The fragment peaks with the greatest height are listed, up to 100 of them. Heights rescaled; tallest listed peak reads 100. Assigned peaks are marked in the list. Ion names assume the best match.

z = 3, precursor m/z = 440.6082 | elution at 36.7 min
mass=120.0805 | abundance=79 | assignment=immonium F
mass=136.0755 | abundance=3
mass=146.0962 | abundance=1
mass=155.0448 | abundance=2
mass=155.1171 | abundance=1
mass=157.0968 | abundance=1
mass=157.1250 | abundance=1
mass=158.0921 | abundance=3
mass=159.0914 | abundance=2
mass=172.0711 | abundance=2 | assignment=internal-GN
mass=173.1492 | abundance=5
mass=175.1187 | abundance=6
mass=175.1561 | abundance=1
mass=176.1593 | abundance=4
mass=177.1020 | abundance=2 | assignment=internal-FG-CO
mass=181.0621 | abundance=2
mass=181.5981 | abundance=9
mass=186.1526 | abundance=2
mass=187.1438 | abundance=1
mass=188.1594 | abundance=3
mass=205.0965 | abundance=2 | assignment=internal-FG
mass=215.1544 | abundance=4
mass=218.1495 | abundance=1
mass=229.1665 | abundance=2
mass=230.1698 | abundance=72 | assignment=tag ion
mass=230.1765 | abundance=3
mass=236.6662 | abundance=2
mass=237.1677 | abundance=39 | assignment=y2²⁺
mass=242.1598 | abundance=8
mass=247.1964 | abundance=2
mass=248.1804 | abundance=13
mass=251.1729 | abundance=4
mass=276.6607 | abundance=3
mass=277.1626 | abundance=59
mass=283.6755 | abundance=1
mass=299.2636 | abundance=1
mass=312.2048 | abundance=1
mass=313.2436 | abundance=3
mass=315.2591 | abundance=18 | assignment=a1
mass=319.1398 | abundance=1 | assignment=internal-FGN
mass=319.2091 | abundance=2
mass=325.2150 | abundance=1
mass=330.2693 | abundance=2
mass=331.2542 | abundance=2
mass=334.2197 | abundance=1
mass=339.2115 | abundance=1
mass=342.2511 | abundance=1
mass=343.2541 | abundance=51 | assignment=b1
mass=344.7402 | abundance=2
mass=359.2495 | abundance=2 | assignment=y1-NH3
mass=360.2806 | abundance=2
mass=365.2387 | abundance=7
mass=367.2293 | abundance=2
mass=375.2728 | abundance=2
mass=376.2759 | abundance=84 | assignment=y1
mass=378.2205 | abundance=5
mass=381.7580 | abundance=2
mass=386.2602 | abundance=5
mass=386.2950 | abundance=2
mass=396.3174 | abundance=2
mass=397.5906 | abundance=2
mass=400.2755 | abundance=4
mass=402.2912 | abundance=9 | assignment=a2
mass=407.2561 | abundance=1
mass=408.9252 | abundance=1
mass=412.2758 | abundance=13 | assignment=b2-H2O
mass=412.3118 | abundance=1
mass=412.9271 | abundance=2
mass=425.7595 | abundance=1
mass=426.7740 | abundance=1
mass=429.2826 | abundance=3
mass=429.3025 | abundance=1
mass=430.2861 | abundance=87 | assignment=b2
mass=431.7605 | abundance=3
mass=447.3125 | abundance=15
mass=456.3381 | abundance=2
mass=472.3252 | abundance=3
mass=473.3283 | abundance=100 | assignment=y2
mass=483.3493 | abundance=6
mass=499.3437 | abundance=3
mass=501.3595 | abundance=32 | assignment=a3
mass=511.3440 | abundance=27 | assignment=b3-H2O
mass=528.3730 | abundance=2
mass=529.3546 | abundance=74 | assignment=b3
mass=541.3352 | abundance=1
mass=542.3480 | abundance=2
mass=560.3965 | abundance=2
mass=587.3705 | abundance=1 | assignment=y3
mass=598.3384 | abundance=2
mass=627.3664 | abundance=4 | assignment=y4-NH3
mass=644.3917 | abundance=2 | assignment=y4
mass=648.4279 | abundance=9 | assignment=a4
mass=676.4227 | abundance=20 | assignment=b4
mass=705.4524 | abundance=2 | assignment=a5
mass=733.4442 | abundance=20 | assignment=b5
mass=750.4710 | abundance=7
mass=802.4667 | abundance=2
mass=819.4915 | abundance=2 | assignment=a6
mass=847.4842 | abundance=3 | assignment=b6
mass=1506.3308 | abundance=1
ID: (+229.16)-LSVFGNPK(+229.16)
Assignment confidence: 99%
Modified residues: a TMT 6/10/11-plex tag on the N-terminus and a TMT 6/10/11-plex tag on K8; Precursor error: +1.0 ppm; Matched intensity: 74%; Bond coverage: 7 of 7; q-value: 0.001; Protein match: Melanoma-associated antigen E1 (Magee1, A1A5P9); Residues: 594-601; Taxon: Rattus norvegicus; Observed mass: 1318.803 Da

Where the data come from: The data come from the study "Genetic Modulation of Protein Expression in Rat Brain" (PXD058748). Origin (species): Rattus norvegicus. Brain proteomes of two parental rat strains and 29 HXB/BXH recombinant inbred strains were profiled by TMT-based proteomics to map genetic regulation of protein expression. Runs are fractions of pooled TMT-labelled samples, so individual strains are mixed within each run. Sample conditions: material: whole brain. Cleavage enzyme: trypsin. MS/MS on Orbitrap Fusion, fragmentation by HCD.